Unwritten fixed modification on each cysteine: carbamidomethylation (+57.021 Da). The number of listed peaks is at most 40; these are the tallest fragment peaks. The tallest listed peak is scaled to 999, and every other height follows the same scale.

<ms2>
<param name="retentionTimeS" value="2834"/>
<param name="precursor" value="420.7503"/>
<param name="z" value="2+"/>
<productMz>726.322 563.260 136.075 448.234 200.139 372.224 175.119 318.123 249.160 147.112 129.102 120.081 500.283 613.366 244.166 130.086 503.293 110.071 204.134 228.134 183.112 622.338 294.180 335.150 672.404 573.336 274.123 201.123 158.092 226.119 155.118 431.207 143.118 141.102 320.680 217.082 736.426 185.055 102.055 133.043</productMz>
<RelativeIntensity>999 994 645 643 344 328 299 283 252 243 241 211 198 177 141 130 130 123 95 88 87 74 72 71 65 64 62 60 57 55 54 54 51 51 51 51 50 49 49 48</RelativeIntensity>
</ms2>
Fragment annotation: 147.112 (y1 +K); 204.134 (y2 +G); 372.224 (y4 +PA); 500.283 (y6 +GA); 613.366 (y7 +L); 228.134 (b2 +NL); 129.102 (y1-18); 130.086 (y1-17); 200.139 (a2); 226.119 (int GAP)
Proposed peptide: NLLGAPAGK
ID confidence: near certain
Modifications: none
Theoretical neutral mass: 839.4865 Da
Explained intensity: 25%
Bond coverage: 5 of 8
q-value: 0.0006
Protein: Dynein heavy chain AAA 5 extension domain-containing protein (g.48754, A0A1B6GHY1)
Precursor neutral mass: 839.486 Da
Order not fixed by the main ion series: N1-L2, G4-A5, P6-A7

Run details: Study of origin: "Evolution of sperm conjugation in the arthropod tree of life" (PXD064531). Sample details: organism: Cuerna striata; material: spermatostyles (pooled from several males); extract: SDS-PAGE gel slice, in-gel tryptic digest; fraction: gel slice 2. Enzymatic digestion was performed using trypsin. Acquisition was done on Orbitrap Fusion Lumos.